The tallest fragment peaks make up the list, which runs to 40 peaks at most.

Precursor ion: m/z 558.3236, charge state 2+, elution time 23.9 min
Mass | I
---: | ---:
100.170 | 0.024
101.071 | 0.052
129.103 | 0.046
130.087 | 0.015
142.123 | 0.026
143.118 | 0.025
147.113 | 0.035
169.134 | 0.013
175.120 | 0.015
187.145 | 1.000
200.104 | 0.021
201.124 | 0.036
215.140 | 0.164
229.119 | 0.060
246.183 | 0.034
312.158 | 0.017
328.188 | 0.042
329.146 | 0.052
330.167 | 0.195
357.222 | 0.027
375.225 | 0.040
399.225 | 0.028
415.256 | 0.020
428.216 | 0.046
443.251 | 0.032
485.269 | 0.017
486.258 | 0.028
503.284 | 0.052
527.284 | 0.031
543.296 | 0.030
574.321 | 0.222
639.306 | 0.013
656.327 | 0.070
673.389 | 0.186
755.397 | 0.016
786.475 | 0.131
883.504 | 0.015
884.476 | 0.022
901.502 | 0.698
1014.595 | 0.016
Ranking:
  TIDLVAQEVK	0.99
Mods: none; Cleavages seen: 9 of 9; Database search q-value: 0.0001; Source protein: Selenocysteine-specific elongation factor (SAMN02745219_02517, A0A1M6J5V9); Position in protein: 163-172; Precursor neutral mass: 1114.633 Da; Order not shown by the fragments: none
Assignments: a2 (187.145) | y8 (901.502) | y5 (574.321) | b3 (330.167) | y6 (673.389) | b2 (215.140) | y7 (786.475) | int. ID (229.119) | y4 (503.284) | int. AQE (329.146) | Imm-Q (101.071) | y1-H2O (129.103) | int. VAQE (428.216) | int. DLV (328.188) | y3 (375.225) | int. ID-CO (201.124) | y1 (147.113) | y2 (246.183) | b4 (443.251) | int. DLVA (399.225) | y4-NH3 (486.258) | y8-NH3 (884.476) | int. AQ (200.104) | a4 (415.256) | y4-H2O (485.269) | b3-H2O (312.158) | y9 (1014.595) | y1-NH3 (130.087)

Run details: Species of origin: Desulfofundulus sp. TPOSR. The sample: strain: TPOSR (DSM 110707); genome: GCF_011393055.1; material: cells; treatment: lactate (20 mM) as electron donor; time: mid-exponential phase. Digestion: trypsin. Run on Orbitrap Exploris 480, fragmented with HCD.